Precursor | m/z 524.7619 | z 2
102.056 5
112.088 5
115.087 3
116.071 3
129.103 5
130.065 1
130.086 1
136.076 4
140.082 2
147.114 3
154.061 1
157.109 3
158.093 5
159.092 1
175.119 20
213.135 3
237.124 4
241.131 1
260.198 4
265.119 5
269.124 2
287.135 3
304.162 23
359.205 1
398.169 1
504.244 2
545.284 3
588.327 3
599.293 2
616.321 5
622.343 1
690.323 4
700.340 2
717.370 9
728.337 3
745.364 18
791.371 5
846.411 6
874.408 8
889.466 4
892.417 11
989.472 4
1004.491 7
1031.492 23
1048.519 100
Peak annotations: y1 +R at 175.119, y2 +E at 304.162, y4 +AE at 504.244, y5 +W at 690.323, y6 +T at 791.371, y7 +T at 892.417, b3 +RTT at 359.205, b4 +W at 545.284, b5 +A at 616.321, b6 +E at 745.364, b7 +E at 874.408, y1-H2O at 157.109, y1-NH3 at 158.093, y2-NH3 at 287.135, b2-NH3 at 241.131, b5-NH3 at 599.293, b6-NH3 at 728.337, a5 at 588.327, a6 at 717.370, a7 at 846.411, precursor at 1048.519, immonium E at 102.056, immonium R-NH3 at 112.088, immonium W at 159.092
Sequence: RTTWAEER
Certainty: near certain
Monoisotopic mass: 1047.5098 Da
Precursor mass error: -0.5 ppm
Explained intensity: 75%
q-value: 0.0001
Taxon: Homo sapiens
Order taken from the database: none

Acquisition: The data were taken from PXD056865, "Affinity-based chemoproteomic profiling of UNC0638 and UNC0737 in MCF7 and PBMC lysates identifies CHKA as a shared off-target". The sample analysed here came from Homo sapiens. Sample conditions: strain: MCF7; material: whole cell lysate; extract: affinity pull-down on immobilised UNC0965 (biotinylated UNC0638). Enzyme: trypsin. These spectra were measured on Q Exactive. Fragment peaks have been charge-reduced to 1+ wherever their charge could be determined.